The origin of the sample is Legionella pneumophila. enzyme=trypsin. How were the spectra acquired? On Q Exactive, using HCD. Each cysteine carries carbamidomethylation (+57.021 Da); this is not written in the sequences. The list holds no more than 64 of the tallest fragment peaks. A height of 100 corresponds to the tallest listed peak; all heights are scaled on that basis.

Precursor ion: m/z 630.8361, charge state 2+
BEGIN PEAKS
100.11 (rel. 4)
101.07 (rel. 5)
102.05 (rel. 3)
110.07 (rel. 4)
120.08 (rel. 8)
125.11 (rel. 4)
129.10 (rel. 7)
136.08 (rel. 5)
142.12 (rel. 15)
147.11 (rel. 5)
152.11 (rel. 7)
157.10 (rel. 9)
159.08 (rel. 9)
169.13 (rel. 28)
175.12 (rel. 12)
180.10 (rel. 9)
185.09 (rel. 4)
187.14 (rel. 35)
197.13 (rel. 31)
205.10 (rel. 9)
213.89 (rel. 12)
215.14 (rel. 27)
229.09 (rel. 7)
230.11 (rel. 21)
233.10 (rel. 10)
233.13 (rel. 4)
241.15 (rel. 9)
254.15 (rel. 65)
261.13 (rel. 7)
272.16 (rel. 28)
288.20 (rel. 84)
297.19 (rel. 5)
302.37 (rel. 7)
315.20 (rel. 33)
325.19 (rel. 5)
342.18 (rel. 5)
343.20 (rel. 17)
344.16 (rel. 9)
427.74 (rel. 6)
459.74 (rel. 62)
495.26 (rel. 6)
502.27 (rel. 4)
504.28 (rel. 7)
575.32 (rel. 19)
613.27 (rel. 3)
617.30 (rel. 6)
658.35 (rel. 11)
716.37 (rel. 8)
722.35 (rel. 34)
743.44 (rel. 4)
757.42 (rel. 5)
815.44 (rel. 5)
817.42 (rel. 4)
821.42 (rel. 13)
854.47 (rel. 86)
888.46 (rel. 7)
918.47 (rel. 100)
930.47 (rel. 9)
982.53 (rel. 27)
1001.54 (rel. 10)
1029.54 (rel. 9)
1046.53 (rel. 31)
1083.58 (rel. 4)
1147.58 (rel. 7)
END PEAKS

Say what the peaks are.
175.12 (y1), 288.20 (y2), 504.28 (y4), 575.32 (y5), 722.35 (y6), 821.42 (y7), 918.47 (y8), 459.74 (y8^2), 495.26 (y9^2), 1046.53 (y10), 1147.58 (y11), 215.14 (b2), 272.16 (b3), 343.20 (b4), 658.35 (y6-CH4SO), 757.42 (y7-CH4SO), 854.47 (y8-CH4SO), 427.74 (y8-CH4SO^2), 982.53 (y10-CH4SO), 1083.58 (y11-CH4SO), 197.13 (b2-H2O), 254.15 (b3-H2O), 325.19 (b4-H2O), 187.14 (a2), 315.20 (a4), 159.08 (TG internal), 230.11 (TGA internal), 344.16 (PVM[Oxidation] internal)

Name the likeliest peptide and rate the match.
LTGAPVM[Oxidation]ATDLR
ID confidence: near certain